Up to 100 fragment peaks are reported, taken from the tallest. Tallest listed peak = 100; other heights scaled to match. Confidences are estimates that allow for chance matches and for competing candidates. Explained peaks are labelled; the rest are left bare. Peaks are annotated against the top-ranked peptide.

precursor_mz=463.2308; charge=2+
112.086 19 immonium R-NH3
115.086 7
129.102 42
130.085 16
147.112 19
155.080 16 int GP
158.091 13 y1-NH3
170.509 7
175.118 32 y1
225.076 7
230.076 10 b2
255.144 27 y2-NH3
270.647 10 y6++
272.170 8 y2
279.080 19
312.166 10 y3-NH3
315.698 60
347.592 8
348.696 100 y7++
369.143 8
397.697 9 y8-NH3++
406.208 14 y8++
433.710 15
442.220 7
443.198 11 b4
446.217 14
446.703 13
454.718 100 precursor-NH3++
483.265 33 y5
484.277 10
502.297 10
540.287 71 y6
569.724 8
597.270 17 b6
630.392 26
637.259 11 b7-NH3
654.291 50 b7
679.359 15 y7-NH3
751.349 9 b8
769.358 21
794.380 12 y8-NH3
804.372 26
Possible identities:
#1 NDRGPGGPR 99%
Elemental formula: C36H60N16O13
Theoretical neutral mass: 924.4526 Da
Precursor error: -6.0 ppm
Matched intensity: 63%
Cleavages seen: 7 of 8
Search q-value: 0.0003
Source protein: Ras GTPase-activating protein-binding protein 2 (G3BP2, Q9UN86)
Species: Homo sapiens

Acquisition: The sample is from Homo sapiens. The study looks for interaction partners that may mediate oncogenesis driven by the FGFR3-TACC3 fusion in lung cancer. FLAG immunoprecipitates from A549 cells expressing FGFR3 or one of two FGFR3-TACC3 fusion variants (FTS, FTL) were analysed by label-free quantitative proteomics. Experimental condition: strain: A549; material: cell lysate immunoprecipitate; extract: anti-FLAG immunoprecipitation. Digested with trypsin. Note that the data were acquired on Orbitrap Exploris 480 with HCD fragmentation.